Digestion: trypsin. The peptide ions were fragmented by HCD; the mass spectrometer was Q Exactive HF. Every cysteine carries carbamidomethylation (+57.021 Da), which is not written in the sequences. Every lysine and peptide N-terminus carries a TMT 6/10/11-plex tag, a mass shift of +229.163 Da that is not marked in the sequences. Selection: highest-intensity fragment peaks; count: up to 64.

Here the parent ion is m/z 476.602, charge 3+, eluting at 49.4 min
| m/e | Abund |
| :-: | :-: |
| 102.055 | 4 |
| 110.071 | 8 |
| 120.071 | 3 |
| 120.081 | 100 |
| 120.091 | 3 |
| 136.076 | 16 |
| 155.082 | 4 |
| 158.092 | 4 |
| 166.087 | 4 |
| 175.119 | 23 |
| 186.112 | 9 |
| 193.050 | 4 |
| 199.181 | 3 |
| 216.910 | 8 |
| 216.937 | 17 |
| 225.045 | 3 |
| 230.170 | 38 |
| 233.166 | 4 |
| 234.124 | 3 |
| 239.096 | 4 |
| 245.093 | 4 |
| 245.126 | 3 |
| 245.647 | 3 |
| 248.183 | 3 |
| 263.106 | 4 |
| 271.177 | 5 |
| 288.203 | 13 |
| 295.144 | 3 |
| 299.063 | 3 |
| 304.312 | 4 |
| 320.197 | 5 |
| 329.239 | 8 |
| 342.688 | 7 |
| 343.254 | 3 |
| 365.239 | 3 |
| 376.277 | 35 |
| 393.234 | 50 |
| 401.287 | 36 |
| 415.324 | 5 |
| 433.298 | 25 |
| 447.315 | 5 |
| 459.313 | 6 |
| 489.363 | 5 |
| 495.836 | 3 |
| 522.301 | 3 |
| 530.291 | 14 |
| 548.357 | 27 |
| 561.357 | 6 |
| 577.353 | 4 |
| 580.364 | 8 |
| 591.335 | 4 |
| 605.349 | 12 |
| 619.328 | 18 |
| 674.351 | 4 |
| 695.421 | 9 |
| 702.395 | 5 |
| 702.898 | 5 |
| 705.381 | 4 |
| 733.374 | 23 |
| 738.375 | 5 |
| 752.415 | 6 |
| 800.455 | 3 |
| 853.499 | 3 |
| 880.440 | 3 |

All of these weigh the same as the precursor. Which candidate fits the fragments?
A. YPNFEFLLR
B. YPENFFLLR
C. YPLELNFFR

(B)

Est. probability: 99%
Ion assignments: 175.12 is y1; 288.20 is y2; 401.29 is y3; 548.36 is y4; 695.42 is y5; 393.23 is b1; 619.33 is b3; 733.37 is b4; 880.44 is b5; 158.09 is y1-NH3; 271.18 is y2-NH3; 365.24 is a1; 591.34 is a3; 705.38 is a4; 295.14 is FF internal; 102.06 is immonium E; 120.08 is immonium F; 136.08 is immonium Y; 230.17 is tag ion